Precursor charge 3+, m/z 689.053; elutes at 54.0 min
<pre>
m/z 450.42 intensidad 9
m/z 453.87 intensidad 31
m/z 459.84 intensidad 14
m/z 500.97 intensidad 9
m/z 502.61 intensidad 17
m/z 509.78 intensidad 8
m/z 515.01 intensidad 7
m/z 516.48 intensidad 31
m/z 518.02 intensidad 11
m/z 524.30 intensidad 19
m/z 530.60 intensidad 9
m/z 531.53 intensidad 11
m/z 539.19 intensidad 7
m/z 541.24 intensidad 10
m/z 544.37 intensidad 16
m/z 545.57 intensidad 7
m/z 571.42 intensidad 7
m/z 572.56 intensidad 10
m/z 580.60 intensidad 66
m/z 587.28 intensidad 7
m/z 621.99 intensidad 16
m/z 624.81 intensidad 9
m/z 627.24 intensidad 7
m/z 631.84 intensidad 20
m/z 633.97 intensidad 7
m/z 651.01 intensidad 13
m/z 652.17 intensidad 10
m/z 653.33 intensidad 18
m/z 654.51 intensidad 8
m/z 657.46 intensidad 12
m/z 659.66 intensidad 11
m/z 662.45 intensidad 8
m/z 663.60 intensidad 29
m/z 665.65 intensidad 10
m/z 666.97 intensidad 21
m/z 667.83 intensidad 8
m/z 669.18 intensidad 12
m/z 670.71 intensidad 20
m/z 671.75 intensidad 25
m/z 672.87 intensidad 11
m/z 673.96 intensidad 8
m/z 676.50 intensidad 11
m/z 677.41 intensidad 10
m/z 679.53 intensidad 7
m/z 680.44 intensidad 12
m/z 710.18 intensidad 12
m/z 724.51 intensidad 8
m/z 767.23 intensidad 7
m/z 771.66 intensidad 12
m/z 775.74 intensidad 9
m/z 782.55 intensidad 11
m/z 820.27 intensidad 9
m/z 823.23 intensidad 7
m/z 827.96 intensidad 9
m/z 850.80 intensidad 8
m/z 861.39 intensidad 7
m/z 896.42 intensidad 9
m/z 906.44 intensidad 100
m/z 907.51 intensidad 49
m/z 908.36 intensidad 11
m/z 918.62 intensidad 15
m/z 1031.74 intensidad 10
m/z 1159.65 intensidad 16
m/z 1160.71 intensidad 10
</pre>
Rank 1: LAHQLVQAGLQPDVASVYR
Conf.: fairly high, 90%
Mods: none
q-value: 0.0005
Observed mass: 2064.137 Da
Order taken from the database: L1-V6, Q7-A8, P12-A15, S16-R19
Peak identities: 453.87: y8^2, 459.84: b9^2, 516.48: b10^2, 518.02: y9^2, 524.30: y4, 571.42: b11-H2O^2, 580.60: b11^2, 662.45: b6, 771.66: b15^2, 861.39: b8, 906.44: y8, 907.51: y8 13C, 918.62: b9, 1031.74: b10, 1159.65: b11, 1160.71: b11 13C

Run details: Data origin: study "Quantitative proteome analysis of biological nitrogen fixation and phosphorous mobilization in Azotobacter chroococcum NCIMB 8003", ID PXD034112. Sample conditions: organism: Azotobacter chroococcum; strain: NCIMB 8003; material: cells. Enzymatic digestion was performed using trypsin. The instrument was Orbitrap Fusion, and the fragmentation method was CID. Fragment masses are of low resolution, good to about 0.5 m/z.